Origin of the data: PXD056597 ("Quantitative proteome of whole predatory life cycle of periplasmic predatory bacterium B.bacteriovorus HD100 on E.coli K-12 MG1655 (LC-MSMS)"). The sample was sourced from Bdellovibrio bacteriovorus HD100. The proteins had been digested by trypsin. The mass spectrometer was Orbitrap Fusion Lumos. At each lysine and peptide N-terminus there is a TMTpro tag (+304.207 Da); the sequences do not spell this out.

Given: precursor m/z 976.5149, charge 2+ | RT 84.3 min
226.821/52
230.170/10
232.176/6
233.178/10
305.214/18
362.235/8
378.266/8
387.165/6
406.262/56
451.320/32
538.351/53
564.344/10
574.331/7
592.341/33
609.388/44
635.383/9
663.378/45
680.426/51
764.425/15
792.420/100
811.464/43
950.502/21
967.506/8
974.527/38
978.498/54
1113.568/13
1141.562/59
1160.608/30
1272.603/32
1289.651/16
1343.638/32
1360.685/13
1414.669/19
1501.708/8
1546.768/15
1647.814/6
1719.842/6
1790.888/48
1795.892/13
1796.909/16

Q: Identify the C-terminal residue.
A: Lysine, symbol K.

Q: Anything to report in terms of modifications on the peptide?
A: No modification to report.

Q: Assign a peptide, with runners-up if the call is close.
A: TWAEWYMAASK [99%]

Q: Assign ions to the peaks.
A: [(451.320, "y1+"), (538.351, "y2+"), (609.388, "y3+"), (680.426, "y4+"), (811.464, "y5+"), (974.527, "y6+"), (1160.608, "y7+"), (1289.651, "y8+"), (1360.685, "y9+"), (1546.768, "y10+"), (406.262, "b1+"), (592.341, "b2+"), (663.378, "b3+"), (792.420, "b4+"), (978.498, "b5+"), (1141.562, "b6+"), (1272.603, "b7+"), (1343.638, "b8+"), (1414.669, "b9+"), (1501.708, "b10+"), (574.331, "b2-H2O+"), (378.266, "a1+"), (564.344, "a2+"), (635.383, "a3+"), (764.425, "a4+"), (950.502, "a5+"), (1113.568, "a6+"), (967.506, "p-H2O++"), (387.165, "int(WAE)"), (305.214, "whole tag")]

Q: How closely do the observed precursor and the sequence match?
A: Theory gives m/z 976.5152; the error is then -0.3 ppm.

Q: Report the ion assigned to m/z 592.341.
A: The m/z 592.341 peak is b2+, meaning the first 2 residues (TW), charge 1+.

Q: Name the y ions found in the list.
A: y1, y2, y3, y4, y5, y6, y7, y8, y9 and y10.

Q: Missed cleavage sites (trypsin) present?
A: Missed sites: 0.